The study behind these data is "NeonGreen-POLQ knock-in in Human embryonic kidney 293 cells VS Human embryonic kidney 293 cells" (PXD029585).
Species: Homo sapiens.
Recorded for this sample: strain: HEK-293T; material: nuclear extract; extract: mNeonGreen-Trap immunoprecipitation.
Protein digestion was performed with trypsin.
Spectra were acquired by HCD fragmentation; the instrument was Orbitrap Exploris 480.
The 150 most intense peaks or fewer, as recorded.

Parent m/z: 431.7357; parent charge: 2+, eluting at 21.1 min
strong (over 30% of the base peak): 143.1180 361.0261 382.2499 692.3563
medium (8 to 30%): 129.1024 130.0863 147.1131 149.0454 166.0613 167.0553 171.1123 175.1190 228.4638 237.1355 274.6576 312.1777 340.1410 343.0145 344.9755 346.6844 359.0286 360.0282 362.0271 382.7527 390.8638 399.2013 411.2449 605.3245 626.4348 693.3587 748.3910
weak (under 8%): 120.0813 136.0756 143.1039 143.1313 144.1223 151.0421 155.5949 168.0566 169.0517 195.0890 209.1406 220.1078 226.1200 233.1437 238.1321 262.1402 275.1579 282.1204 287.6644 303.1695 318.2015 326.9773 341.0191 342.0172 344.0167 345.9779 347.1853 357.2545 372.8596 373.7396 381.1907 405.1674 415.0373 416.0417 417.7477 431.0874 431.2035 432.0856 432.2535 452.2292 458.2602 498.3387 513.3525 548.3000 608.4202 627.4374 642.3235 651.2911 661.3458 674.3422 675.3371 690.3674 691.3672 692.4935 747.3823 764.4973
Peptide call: GISGHVHR
Estimated confidence: 0.99
Close rivals: none found
Modifications: none
Elemental formula: C36H59N15O10
Theoretical neutral mass: 861.4569 Da
Share of listed intensity explained: 29%
Cleavages seen: 6 of 7
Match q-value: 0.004
Protein: Solute carrier family 25 member 16 (SLC25A16, P16260)
Protein's organism: Homo sapiens
Ion assignments:
175.1190	y(1)
312.1777	y(2)
411.2449	y(3)
548.3000	y(4)
274.6576	y(4) 2+
605.3245	y(5)
303.1695	y(5) 2+
692.3563	y(6)
346.6844	y(6) 2+
171.1123	b(2)
452.2292	b(5)
674.3422	y(6)-H2O
675.3371	y(6)-NH3
143.1180	a(2)
282.1204	internal SGH
381.1907	internal SGHV
144.1223	a(2) iso1
275.1579	y(4) 2+ iso1
347.1853	y(6) 2+ iso1
693.3587	y(6) iso1